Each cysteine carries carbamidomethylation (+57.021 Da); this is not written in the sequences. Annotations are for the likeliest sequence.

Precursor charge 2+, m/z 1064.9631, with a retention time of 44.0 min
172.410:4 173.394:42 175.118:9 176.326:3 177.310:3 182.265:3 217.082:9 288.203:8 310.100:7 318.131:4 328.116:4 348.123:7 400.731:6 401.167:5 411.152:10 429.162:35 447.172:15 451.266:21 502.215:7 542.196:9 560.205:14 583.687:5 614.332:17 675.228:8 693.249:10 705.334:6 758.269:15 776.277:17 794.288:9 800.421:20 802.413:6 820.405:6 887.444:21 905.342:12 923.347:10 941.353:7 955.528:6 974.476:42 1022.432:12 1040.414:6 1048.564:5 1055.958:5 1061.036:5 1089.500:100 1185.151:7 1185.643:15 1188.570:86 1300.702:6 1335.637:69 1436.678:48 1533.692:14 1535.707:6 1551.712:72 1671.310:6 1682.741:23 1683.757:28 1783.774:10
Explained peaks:
- y1, 175.12
- TD internal, 217.08
- y2, 288.20
- a3, 318.13
- b3-H2O, 328.12
- DTM internal, 348.12
- b4-H2O, 429.16
- b4, 447.17
- y3, 451.27
- b5-H2O, 560.21
- y4, 614.33
- b6-H2O, 675.23
- b6, 693.25
- b7-H2O, 776.28
- b7, 794.29
- y5, 800.42
- y6, 887.44
- b8-H2O, 923.35
- b8, 941.35
- y7, 974.48
- b9-H2O, 1022.43
- b9, 1040.41
- precursor-H2O^2, 1055.96
- y8, 1089.50
- y9, 1188.57
- y10, 1335.64
- y11, 1436.68
- y12-H2O, 1533.69
- y12, 1551.71
- y13, 1682.74
- y13 iso1, 1683.76
- y14, 1783.77
Peptide call: ETDTMDTFVDSSWYYLR 0.99
PTMs: none
Mass error: +1.0 ppm
Source protein: Leucine--tRNA ligase (leuS, A0A0D8FV22)
Location: 498-514
Protein's organism: Ferrimicrobium acidiphilum

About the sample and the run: The material is from Ferrimicrobium acidiphilum DSM 19497. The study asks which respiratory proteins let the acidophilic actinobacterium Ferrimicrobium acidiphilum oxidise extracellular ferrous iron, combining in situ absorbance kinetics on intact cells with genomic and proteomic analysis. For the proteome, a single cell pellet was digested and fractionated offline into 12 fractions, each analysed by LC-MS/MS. Recorded for this sample: run type: fraction series; strain: DSM 19497; material: cells; fraction: basic reverse phase fraction 10. Proteins were digested with trypsin. Measured on Orbitrap Fusion (HCD).